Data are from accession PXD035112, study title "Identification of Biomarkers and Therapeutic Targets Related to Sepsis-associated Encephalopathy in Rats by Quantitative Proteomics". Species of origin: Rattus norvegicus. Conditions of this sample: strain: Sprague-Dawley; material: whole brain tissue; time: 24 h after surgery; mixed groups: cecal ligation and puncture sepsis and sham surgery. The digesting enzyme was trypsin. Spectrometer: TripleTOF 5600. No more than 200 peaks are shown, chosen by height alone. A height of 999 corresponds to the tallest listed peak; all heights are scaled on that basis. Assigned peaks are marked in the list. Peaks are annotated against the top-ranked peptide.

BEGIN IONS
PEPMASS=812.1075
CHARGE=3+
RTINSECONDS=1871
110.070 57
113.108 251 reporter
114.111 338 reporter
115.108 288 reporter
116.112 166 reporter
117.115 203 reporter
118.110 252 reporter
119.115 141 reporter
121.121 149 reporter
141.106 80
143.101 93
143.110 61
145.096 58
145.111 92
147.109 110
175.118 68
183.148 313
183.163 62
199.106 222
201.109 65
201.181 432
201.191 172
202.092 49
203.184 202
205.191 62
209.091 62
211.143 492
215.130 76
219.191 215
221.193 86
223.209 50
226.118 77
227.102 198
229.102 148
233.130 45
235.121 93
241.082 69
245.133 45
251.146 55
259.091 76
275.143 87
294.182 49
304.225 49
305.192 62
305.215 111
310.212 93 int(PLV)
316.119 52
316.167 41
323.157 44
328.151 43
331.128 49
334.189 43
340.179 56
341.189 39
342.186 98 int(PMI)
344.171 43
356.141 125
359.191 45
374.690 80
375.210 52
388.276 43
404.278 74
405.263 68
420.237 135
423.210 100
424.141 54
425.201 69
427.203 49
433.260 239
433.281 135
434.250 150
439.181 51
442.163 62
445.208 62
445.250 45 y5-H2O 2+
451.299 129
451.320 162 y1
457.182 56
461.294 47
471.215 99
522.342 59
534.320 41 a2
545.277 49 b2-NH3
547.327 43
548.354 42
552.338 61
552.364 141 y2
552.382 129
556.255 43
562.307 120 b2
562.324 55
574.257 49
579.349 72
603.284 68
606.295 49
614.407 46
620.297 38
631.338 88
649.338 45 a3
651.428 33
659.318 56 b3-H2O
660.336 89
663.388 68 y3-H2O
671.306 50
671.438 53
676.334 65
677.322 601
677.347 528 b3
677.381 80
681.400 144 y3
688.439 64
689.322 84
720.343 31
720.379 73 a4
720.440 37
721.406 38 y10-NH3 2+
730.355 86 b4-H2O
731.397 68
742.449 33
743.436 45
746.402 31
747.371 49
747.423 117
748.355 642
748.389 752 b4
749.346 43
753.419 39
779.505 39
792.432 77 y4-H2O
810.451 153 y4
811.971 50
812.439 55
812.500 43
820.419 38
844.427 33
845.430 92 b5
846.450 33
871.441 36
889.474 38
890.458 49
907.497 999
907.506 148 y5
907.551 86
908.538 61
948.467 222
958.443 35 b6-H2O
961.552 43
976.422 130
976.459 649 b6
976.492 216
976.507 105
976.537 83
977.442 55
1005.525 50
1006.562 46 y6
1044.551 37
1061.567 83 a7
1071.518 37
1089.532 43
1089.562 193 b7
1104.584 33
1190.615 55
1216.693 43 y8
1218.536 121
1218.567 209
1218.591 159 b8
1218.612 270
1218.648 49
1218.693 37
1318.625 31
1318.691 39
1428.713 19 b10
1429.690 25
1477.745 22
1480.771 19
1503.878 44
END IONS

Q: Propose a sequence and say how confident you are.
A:
#1 [iTRAQ8plex]-QEDAPMIEPLVPEETK[iTRAQ8plex], high, 99%